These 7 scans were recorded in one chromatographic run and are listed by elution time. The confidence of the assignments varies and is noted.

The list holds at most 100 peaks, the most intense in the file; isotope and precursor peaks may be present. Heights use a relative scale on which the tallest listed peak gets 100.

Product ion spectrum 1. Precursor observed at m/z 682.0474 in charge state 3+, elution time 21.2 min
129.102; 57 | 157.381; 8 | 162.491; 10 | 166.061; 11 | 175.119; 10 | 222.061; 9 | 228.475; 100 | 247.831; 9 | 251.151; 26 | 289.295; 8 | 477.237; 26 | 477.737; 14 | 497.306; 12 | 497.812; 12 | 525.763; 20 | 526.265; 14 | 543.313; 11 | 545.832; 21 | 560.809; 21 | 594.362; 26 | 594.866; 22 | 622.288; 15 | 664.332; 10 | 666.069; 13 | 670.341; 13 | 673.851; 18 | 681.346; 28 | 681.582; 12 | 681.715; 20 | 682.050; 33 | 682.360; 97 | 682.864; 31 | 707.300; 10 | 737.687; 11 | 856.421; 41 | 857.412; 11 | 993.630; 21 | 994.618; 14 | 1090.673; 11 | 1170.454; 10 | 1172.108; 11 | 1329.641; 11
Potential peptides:
- RESKPEEPPPPKKPALDK isolated at M+1	0.60
What each peak is: 129.102 (y1-H2O), 856.421 (b7), 682.050 (parent+++ 13C), 477.237 (b8++), 594.362 (y11++), 594.866 (y11++ 13C), 545.832 (y10++), 681.715 (parent+++), 525.763 (b9++), 526.265 (b9++ 13C), 477.737 (b8++ 13C), 497.306 (y9++), 497.812 (y9++ 13C), 543.313 (y5), 1090.673 (y10)

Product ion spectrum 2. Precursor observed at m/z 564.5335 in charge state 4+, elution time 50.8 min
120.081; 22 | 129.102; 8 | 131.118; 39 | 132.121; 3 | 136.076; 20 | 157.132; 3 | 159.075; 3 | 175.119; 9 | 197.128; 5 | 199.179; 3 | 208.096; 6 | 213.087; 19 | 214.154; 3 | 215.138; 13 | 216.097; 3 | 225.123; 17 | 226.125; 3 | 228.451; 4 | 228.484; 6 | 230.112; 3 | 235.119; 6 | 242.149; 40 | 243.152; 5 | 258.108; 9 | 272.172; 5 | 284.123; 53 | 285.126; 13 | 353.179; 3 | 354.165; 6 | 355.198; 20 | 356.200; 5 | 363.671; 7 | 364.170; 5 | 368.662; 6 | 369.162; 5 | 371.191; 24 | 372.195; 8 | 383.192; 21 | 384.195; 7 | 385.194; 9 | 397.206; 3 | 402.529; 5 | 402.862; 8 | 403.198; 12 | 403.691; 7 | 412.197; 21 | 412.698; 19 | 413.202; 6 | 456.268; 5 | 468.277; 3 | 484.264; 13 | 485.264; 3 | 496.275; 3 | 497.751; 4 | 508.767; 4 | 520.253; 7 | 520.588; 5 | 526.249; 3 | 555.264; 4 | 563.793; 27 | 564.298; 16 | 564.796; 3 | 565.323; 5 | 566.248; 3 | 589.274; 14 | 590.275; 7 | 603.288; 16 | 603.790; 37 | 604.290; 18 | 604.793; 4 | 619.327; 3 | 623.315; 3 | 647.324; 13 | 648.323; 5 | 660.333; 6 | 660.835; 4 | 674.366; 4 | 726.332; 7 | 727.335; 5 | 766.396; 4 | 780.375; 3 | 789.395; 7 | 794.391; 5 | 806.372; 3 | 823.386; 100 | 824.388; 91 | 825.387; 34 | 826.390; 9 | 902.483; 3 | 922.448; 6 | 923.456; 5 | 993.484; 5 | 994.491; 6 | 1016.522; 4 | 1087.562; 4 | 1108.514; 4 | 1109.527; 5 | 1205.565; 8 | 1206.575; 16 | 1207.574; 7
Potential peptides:
- RNNVYFSQSAANLDNAWKR isolated at M+1	0.98
Bond coverage: 11 of 18; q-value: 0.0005
What each peak is: 120.081 (imm. F), 136.076 (imm. Y), 647.324 (b5), 484.264 (b4), 385.194 (b3), 175.119 (y1), 789.395 (y6), 648.323 (b5 13C), 456.268 (a4), 794.391 (b6), 766.396 (a6), 1016.522 (y8), 508.767 (y8++), 1087.562 (y9), 674.366 (y5), 902.483 (y7), 485.264 (b4 13C), 619.327 (a5), 623.315 (y11++)

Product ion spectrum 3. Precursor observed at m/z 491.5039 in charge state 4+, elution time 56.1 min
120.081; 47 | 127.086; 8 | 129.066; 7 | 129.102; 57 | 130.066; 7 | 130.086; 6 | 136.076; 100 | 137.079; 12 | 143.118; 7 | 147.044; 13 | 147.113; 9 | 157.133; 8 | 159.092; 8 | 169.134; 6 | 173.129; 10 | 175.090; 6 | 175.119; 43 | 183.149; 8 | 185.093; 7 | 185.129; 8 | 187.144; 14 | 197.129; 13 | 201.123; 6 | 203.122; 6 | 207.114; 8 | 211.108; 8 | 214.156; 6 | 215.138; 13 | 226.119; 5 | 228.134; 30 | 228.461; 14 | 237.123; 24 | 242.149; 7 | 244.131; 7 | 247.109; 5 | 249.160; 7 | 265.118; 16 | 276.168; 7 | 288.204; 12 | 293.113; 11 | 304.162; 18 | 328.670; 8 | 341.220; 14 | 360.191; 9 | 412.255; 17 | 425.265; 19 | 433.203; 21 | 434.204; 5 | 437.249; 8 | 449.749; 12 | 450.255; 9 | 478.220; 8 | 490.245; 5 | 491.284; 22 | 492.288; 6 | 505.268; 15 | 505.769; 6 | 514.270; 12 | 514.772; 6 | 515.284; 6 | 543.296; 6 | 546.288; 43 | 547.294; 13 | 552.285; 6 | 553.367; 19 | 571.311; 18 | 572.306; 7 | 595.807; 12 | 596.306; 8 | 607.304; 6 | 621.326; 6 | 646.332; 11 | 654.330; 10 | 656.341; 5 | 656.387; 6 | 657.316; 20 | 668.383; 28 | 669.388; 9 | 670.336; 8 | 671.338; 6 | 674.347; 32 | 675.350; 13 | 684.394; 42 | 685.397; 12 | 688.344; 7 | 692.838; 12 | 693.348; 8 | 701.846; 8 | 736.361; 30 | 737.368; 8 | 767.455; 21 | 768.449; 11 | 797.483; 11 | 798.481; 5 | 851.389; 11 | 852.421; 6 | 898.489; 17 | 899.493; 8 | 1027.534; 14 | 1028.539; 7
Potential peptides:
- VQLAMQTYEMVDKHIR isolated at M+1	0.99
Bond coverage: 14 of 15; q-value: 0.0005
What each peak is: 136.076 (imm. Y), 175.119 (y1), 228.134 (b2), 668.383 (y5), 767.455 (y6), 553.367 (y4), 425.265 (y3), 898.489 (y7), 412.255 (b4), 505.268 (y8-H2O++), 1027.534 (y8), 341.220 (b3), 514.270 (y8++), 288.204 (y2), 449.749 (y7++), 137.079 (imm. Y 13C), 595.807 (y9++), 646.332 (y10++), 654.330 (b6-NH3), 669.388 (y5 13C), 450.255 (y7++ 13C), 701.846 (y11-NH3++), 211.108 (b2-NH3), 596.306 (y9++ 13C), 899.493 (y7 13C), 1028.539 (y8 13C), 514.772 (y8++ 13C), 505.769 (y8-H2O++ 13C), 543.296 (b5)

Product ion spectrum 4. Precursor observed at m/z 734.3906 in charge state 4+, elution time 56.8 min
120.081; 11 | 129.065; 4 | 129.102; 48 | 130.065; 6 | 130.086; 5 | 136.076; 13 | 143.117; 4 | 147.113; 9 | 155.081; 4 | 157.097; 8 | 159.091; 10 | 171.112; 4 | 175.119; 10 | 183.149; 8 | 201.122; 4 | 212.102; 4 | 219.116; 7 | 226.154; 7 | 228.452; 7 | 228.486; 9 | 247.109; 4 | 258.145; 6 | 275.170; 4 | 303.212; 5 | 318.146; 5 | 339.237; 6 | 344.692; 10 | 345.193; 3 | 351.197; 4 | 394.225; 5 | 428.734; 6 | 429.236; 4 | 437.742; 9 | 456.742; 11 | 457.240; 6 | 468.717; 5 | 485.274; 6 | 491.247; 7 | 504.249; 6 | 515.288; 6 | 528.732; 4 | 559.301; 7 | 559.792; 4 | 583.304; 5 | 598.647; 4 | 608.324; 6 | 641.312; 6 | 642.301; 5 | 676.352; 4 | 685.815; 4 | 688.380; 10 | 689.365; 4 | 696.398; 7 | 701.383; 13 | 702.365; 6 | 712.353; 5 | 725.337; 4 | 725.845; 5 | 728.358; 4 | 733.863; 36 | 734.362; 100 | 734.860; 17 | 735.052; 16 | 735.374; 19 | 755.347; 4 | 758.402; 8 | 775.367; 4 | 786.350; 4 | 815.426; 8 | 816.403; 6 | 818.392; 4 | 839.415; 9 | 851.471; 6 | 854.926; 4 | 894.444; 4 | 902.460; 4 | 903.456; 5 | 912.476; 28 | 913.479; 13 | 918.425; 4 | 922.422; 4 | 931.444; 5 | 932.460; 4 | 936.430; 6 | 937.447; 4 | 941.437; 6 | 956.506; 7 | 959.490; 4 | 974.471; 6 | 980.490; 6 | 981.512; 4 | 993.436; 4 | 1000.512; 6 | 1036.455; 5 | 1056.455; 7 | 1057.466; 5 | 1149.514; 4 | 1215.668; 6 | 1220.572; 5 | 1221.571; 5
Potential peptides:
- KPLPDHVSIVEPKDEILPTTPISEQK plus an aluminium ion in place of three protons (+23.958 Da), site not determined	0.90
What each peak is: 129.102 (y1-H2O), 701.383 (y6), 688.380 (b6), 344.692 (b6++), 437.742 (b8++), 147.113 (y1), 815.426 (b22+++), 491.247 (y4), 226.154 (b2), 428.734 (b8-H2O++), 339.237 (b3), 485.274 (b9-H2O++), 702.365 (y25++++), 1215.668 (b11), 1000.512 (y9), 258.145 (y2-NH3), 394.225 (b7++), 130.086 (y1-NH3), 275.170 (y2), 429.236 (int. SIVE), 959.490 (b17-NH3++), 351.197 (y6++), 854.926 (b15++), 902.460 (b16-H2O++), 345.193 (b6++ 13C)

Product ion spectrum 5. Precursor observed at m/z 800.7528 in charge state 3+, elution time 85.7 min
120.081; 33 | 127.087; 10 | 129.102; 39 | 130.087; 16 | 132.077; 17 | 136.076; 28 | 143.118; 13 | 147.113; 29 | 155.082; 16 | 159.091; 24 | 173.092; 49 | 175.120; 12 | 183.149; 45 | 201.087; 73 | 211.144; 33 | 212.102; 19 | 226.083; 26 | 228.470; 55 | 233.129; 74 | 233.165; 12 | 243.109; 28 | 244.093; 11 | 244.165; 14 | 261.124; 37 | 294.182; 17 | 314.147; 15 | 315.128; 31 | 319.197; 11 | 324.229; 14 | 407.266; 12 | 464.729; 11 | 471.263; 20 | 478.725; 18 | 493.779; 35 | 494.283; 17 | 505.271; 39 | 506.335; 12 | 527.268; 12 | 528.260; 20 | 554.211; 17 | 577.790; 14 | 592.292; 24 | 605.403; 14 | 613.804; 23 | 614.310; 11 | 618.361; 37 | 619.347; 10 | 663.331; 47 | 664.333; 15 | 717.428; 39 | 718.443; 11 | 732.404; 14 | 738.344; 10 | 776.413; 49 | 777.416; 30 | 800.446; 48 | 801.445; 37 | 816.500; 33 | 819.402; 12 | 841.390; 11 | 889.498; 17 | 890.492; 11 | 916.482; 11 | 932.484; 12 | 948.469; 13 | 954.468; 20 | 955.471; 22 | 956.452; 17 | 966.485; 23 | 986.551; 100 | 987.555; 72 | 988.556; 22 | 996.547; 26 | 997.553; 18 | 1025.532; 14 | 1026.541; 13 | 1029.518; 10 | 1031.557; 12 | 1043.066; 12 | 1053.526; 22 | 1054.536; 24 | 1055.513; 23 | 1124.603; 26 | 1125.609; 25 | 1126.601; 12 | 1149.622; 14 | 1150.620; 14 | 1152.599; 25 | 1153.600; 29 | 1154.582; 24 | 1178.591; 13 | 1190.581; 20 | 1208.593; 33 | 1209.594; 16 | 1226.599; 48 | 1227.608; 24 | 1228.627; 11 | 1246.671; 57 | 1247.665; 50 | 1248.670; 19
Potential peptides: unknown

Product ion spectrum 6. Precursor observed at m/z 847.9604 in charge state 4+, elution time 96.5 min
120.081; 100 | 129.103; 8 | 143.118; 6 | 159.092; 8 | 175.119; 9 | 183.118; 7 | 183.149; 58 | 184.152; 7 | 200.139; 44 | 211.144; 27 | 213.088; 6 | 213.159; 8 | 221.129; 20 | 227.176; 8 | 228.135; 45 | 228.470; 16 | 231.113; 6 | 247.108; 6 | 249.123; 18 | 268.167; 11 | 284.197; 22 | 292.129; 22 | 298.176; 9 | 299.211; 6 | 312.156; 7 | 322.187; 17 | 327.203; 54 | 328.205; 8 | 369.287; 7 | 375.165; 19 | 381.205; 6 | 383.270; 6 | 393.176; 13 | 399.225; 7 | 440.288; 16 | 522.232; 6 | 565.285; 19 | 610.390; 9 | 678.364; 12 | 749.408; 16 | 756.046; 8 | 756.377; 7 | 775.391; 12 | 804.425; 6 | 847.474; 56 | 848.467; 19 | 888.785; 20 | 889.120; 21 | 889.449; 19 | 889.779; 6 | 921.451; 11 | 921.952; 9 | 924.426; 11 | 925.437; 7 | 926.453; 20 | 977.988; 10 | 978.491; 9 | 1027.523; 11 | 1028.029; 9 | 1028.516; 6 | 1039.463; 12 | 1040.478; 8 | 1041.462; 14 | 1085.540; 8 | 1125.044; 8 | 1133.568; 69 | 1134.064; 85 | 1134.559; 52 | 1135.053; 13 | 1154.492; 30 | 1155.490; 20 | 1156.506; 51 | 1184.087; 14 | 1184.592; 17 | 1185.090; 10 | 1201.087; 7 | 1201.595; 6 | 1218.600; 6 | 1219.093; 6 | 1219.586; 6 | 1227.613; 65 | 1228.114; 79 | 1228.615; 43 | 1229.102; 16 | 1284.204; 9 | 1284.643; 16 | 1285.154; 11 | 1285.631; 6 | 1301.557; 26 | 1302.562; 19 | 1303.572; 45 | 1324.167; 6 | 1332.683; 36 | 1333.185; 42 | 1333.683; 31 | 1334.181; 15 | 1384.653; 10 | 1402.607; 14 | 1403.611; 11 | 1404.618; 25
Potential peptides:
- NLVLLGLPISTPDVISQLEHEEELEREVSK isolated at M+2	0.99
Bond coverage: 12 of 29; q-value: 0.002
What each peak is: 1134.064 (y19++ 13C), 1228.114 (y21++ 13C), 1133.568 (y19++), 1227.613 (y21++), 327.203 (b3), 1134.559 (y19++ 13C2), 228.135 (b2), 200.139 (a2), 1228.615 (y21++ 13C2), 1333.185 (y23++ 13C), 1332.683 (y23++), 1333.683 (y23++ 13C2), 284.197 (int. LLG), 889.120 (y23+++ 13C), 888.785 (y23+++), 889.449 (y23+++ 13C2), 1184.592 (y20++ 13C), 440.288 (b4), 1334.181 (y23++ 13C3), 1184.087 (y20++), 1135.053 (y19++ 13C3), 921.451 (y15++), 268.167 (int. GLP), 1027.523 (y17++), 977.988 (y16++), 1185.090 (y20++ 13C2), 1384.653 (y11), 610.390 (b6), 921.952 (y15++ 13C), 978.491 (y16++ 13C), 298.176 (int. PIS), 1028.029 (y17++ 13C), 756.046 (y19+++), 1125.044 (y19-NH3++), 129.103 (y1-H2O), 328.205 (b3 13C), 399.225 (int. PIST), 312.156 (int. PDV), 756.377 (y19+++ 13C), 1324.167 (y23-NH3++), 889.779 (y23+++ 13C3), 1219.586 (y21-H2O++ 13C2), 1219.093 (y21-H2O++ 13C), 1218.600 (y21-H2O++), 299.211 (a3)

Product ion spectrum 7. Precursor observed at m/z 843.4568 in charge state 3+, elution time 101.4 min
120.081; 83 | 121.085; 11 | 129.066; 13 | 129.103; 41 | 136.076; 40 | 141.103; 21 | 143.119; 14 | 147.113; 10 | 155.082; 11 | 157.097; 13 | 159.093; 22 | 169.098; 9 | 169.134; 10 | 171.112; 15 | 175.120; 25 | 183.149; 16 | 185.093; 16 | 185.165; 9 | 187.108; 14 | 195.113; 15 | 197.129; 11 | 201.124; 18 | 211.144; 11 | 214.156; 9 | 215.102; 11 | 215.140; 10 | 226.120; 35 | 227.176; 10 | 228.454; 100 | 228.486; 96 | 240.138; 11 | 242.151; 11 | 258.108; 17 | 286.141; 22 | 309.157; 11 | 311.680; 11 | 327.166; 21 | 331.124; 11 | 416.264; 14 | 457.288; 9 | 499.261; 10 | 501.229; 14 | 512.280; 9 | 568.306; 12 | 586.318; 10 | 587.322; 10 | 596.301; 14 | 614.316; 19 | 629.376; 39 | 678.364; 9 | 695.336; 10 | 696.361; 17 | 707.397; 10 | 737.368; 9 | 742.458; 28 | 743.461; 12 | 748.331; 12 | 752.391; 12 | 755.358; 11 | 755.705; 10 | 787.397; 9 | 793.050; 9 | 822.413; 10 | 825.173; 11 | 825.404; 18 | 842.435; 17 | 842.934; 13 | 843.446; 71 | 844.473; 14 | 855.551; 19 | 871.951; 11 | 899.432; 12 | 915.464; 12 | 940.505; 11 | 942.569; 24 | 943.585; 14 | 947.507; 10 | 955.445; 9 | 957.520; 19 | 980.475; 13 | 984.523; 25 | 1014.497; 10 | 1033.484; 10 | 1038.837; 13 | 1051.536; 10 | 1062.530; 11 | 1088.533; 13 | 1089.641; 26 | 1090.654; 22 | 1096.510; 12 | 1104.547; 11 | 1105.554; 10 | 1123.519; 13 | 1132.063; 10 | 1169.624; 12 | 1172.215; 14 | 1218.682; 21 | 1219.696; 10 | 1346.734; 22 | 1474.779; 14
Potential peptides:
- SDQLGLPQTLQQEFSLINVQIR isolated at M+1	0.99
Bond coverage: 13 of 21; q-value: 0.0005
What each peak is: 120.081 (imm. F), 629.376 (y5), 742.458 (y6), 1089.641 (y9), 175.120 (y1), 942.569 (y8), 1346.734 (y11), 1218.682 (y10), 327.166 (int. PQT), 614.316 (b6), 855.551 (y7), 957.520 (y16++), 1474.779 (y12), 416.264 (y3), 501.229 (b5), 596.301 (b6-H2O), 743.461 (y6 13C), 568.306 (int. PQTLQ), 331.124 (b3), 121.085 (imm. F 13C), 309.157 (int. PQT-H2O), 586.318 (a6), 822.413 (b8-NH3), 587.322 (a6 13C)

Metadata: Sample from Homo sapiens. The sample: strain: HEK-293T; material: nuclear extract; extract: mNeonGreen-Trap immunoprecipitation. Digestion protease: trypsin. Spectra from Orbitrap Exploris 480, fragmentation method HCD.